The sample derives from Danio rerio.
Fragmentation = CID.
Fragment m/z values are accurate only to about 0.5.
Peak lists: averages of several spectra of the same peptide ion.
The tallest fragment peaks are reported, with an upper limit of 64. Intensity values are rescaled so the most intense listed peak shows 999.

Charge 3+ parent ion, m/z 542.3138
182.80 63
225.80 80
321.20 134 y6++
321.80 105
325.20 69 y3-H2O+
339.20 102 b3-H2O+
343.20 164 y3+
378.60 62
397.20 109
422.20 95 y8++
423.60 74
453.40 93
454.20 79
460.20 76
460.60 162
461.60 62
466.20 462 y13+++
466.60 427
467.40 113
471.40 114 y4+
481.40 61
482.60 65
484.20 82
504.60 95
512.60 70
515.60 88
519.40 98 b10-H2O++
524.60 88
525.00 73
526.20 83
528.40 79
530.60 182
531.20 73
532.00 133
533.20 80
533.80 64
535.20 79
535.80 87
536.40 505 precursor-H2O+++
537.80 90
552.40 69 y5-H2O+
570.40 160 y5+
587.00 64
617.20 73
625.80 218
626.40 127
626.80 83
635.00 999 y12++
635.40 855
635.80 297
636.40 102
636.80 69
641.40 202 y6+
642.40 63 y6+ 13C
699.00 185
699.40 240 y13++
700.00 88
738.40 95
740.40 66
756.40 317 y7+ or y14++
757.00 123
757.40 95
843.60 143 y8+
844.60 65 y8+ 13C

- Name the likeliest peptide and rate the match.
  1) LDKPVTQSDAVKPVK - almost certain, 99%

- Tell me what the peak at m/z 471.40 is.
  It is y4+ at m/z 471.40: the last 4 residues (KPVK), charge 1+.

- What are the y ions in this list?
  y3, y4, y5, y6, y8, y12 and y13.

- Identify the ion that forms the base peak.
  Assignment for m/z 635.00: y12++, i.e. the last 12 residues (PVTQSDAVKPVK), charge 2+.